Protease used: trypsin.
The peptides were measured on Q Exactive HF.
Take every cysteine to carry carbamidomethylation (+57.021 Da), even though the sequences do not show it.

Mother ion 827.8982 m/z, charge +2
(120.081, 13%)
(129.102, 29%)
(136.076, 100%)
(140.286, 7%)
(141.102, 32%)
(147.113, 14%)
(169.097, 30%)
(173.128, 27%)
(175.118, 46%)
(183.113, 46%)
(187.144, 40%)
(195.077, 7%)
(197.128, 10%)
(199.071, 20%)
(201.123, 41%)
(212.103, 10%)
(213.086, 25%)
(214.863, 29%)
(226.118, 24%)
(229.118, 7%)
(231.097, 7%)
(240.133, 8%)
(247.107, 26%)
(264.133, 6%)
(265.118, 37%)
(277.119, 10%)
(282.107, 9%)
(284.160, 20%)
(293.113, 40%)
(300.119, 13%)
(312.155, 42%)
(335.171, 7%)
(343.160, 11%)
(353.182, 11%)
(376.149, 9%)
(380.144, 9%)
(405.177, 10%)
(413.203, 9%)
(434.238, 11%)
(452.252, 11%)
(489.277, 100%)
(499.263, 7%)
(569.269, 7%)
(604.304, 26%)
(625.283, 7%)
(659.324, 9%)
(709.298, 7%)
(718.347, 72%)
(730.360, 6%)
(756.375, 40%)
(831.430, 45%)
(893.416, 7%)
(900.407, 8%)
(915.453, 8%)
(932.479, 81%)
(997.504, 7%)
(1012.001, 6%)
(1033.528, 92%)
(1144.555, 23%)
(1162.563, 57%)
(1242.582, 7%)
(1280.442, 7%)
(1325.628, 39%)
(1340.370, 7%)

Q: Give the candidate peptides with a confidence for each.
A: LSEYETTLNDLNSR
Posterior probability: 99%

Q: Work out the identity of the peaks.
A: y1+ +R = 175.118 | y4+ +LNS = 489.277 | y5+ +D = 604.304 | y6+ +N = 718.347 | y7+ +L = 831.430 | y8+ +T = 932.479 | y9+ +T = 1033.528 | y10+ +E = 1162.563 | y11+ +Y = 1325.628 | b2+ +LS = 201.123 | y8-NH3+ = 915.453 | y10-H2O+ = 1144.555 | b2-H2O+ = 183.113 | b3-H2O+ = 312.155 | a2+ = 173.128 | internal-ET-H2O = 213.086 | internal-DL = 229.118 | internal-ET = 231.097 | internal-EY-CO = 265.118 | internal-EY = 293.113 | internal-LND = 343.160 | internal-SEY = 380.144 | imm Y = 136.076